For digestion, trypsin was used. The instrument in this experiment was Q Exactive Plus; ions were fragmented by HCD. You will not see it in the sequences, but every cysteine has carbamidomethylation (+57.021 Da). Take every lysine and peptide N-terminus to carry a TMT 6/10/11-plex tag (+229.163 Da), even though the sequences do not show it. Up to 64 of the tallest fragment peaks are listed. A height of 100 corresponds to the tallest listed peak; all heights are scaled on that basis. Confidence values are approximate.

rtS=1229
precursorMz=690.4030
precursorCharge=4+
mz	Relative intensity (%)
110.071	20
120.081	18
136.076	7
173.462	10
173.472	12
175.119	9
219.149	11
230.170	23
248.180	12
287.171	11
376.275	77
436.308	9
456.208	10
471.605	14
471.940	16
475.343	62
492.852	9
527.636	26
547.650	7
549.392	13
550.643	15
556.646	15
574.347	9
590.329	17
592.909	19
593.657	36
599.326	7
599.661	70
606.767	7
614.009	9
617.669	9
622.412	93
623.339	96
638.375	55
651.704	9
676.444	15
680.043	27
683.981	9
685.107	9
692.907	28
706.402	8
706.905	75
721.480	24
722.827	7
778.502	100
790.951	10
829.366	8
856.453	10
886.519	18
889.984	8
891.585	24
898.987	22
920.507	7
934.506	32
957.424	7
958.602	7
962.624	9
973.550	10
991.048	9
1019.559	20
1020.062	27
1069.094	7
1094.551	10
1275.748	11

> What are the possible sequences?
AKPQYTQHPASEAIGVFVK
Confidence: very high, 99%

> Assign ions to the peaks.
ion	m/z
immonium H	110.07
immonium F	120.08
immonium Y	136.08
cleaved tag	230.17
y1	376.28
int PASEA	456.21
b8+++	471.61
b8+++ isotope	471.94
y2	475.34
b10+++	527.64
b11+++	556.65
b6++	574.35
b12+++	599.66
y3	622.41
b13+++	623.34
b7++	638.38
b15+++	680.04
b8++	706.91
y4	721.48
y5	778.50
b10++	790.95
b12-H2O++	889.98
y6	891.59
b12++	898.99
b13++	934.51
y7	962.62
b14++	991.05
b15++	1019.56
b15++ isotope	1020.06
b16++	1069.09
b7	1275.75

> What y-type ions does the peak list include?
y1, y2, y3, y4, y5, y6 and y7.

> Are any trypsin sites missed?
There are none.